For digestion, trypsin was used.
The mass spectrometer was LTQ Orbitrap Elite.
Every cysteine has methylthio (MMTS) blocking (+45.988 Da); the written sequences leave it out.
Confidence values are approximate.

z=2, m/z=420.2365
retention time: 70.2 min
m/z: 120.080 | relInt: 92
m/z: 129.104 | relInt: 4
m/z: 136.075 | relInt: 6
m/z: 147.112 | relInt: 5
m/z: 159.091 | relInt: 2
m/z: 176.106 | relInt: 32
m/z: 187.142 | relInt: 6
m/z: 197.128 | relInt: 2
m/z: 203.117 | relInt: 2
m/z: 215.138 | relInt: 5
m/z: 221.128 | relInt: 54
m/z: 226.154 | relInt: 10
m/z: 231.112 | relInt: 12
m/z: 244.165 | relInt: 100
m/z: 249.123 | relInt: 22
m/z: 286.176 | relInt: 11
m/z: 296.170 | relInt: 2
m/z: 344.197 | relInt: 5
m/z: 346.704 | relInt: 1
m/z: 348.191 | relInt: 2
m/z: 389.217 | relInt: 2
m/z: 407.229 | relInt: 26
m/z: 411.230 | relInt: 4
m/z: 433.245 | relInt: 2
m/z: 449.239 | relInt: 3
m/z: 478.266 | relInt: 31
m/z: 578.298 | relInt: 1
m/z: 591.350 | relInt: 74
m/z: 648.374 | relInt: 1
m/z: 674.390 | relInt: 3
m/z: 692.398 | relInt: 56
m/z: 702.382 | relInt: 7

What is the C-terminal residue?
That is lysine (K).

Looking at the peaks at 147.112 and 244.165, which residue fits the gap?
Gap 97.053: proline (P), residue mass 97.053.

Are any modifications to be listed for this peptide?
None to report.

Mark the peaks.
imm. F 120.080; imm. Y 136.075; y1 147.112; int TL-H2O 197.128; int TL 215.138; a2 221.128; y2-H2O 226.154; b2-H2O 231.112; y2 244.165; b2 249.123; int TLA 286.176; b3-H2O 344.197; y6^2 346.704; int LAY 348.191; y3-H2O 389.217; y3 407.229; p-H2O^2 411.230; b4 433.245; int TLAY 449.239; y4 478.266; b5-H2O 578.298; y5 591.350; y6-H2O 674.390; y6 692.398

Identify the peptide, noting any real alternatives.
1) FTLAYPK (confidence 0.99)